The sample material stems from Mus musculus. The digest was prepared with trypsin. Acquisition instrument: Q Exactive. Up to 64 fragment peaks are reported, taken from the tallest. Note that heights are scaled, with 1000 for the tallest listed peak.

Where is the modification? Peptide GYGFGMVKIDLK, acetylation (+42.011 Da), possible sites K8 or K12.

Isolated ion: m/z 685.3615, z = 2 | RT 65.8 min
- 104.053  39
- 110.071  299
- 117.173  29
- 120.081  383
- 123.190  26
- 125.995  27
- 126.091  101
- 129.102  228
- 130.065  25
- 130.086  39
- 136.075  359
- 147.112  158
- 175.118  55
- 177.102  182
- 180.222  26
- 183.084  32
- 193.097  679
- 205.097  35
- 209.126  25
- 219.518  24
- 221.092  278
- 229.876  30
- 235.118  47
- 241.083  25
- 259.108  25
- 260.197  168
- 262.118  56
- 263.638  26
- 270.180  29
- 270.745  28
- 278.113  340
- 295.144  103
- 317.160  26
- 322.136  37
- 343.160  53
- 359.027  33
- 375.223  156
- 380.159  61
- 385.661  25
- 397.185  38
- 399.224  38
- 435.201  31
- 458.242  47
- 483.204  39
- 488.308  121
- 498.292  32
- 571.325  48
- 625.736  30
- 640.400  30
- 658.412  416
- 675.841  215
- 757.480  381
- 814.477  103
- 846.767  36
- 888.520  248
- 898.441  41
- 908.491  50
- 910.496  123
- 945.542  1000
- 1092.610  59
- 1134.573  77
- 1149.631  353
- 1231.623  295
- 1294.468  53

K8 is the modified position, so the peptide reads GYGFGMVK(ac)IDLK. The observation of y1 at 147.112, y2 at 260.197 and y3 at 375.223 is consistent with K8 and inconsistent with K12.

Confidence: 0.99
Ions assigned: 104.053 [imm M] | 120.081 [imm F] | 126.091 [imm K(ac)-NH3] | 129.102 [y1-H2O] | 130.086 [y1-NH3] | 136.075 [imm Y] | 147.112 [y1] | 177.102 [internal GF-CO] | 193.097 [a2] | 205.097 [internal GF] | 221.092 [b2] | 260.197 [y2] | 262.118 [internal GFG] | 270.180 [internal VK(ac)] | 278.113 [b3] | 375.223 [y3] | 399.224 [internal K(ac)ID] | 458.242 [internal GMVK(ac)] | 488.308 [y4] | 498.292 [internal VK(ac)ID] | 640.400 [y5-H2O] | 658.412 [y5] | 757.480 [y6] | 888.520 [y7] | 945.542 [y8] | 1092.610 [y9] | 1149.631 [y10]